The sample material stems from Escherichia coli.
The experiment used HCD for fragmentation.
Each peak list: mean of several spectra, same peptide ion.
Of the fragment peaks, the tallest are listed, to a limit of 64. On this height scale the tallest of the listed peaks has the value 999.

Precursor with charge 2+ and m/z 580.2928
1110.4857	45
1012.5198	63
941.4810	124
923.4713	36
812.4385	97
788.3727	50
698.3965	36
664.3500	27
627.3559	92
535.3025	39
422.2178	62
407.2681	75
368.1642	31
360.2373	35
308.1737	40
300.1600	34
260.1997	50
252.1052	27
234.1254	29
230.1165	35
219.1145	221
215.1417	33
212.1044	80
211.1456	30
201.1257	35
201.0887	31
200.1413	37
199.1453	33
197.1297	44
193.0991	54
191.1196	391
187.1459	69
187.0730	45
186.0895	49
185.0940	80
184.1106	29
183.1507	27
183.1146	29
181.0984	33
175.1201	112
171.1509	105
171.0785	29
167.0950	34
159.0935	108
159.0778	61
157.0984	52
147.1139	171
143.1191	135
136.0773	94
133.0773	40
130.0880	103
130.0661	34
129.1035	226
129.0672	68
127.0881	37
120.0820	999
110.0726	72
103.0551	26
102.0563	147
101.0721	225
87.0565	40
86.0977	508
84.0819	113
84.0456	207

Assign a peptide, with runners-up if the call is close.
- FAENAY[Carbamidomethyl]FIK [99%]

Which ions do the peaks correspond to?
imm. E-H2O 84.0456
imm. K-NH3 84.0819
imm. L/I 86.0977
imm. N 87.0565
imm. E 102.0563
imm. F 120.0820
y1-H2O 129.1035
y1-NH3 130.0880
imm. Y 136.0773
y1 147.1139
int(NA) 186.0895
a2 191.1196
int(AE) 201.0887
b2 219.1145
y2 260.1997
int(Y[Carbamidomethyl]F) 368.1642
y3 407.2681
y4 627.3559
y5 698.3965
y6 812.4385
y7-H2O 923.4713
y7 941.4810
y8 1012.5198

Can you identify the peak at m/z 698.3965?
The identity of the m/z 698.3965 peak is y5: the last 5 residues (AYFIK), charge 1+.